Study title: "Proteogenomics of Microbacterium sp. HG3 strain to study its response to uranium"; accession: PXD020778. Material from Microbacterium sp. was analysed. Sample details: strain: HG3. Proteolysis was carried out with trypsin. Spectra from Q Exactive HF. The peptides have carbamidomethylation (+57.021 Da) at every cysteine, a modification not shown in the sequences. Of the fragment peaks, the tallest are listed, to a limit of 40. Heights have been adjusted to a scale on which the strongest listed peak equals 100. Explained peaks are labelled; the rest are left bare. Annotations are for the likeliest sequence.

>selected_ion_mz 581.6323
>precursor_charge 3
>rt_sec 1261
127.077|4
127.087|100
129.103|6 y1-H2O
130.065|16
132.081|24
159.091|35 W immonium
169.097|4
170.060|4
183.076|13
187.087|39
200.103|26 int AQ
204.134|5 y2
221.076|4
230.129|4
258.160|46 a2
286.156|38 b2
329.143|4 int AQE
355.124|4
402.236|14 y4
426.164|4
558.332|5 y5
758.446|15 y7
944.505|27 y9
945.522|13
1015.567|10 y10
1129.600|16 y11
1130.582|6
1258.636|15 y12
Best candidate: VWAQENAGETVRPTGK
Assignment confidence: high, 99%
Modifications: none | Theoretical neutral mass: 1741.8747 Da | Precursor error: +0.2 ppm | Bond coverage: 9 of 15